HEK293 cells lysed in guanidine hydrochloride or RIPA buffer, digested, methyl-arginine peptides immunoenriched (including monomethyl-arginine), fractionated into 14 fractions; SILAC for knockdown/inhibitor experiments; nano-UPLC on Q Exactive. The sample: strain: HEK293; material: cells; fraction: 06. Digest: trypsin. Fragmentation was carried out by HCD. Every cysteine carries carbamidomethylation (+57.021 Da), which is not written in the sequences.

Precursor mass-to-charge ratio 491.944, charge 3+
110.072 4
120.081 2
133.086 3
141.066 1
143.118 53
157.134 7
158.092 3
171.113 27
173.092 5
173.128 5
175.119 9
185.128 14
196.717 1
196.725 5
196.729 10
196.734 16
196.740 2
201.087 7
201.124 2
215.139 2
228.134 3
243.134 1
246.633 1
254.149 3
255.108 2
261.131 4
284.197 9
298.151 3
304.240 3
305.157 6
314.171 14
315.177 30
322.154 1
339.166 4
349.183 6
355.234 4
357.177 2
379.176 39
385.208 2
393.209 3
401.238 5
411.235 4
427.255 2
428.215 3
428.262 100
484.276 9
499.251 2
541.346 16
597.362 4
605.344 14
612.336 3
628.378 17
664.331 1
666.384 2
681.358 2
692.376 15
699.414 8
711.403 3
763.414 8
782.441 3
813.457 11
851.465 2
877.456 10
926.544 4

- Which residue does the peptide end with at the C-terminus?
  Arginine, written R.

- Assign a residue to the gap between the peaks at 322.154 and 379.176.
  The separation is 57.022, consistent with glycine (G) at residue mass 57.021.

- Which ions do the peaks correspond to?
  y1 at 175.119 | y2 at 322.154 | y3 at 379.176 | y4^2 at 246.633 | y5 at 605.344 | y6 at 692.376 | y7 at 763.414 | y8 at 877.456 | b2 at 171.113 | b3 at 284.197 | b4 at 355.234 | b5 at 484.276 | b6 at 597.362 | b7 at 711.403 | b8 at 782.441 | y1-17 at 158.092 | y3-64 at 315.177 | y4-64 at 428.262 | y5-64 at 541.346 | y6-64 at 628.378 | y7-64 at 699.414 | y8-64 at 813.457 | y9-64 at 926.544 | b9-18 at 851.465 | a2 at 143.118 | internal LAE at 314.171 | internal ELN-18 at 339.166 | internal ELN at 357.177 | internal LAEL at 427.255 | internal AELN at 428.215

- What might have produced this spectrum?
  AVLAELNASLLGM[Oxidation]R (confidence 99%)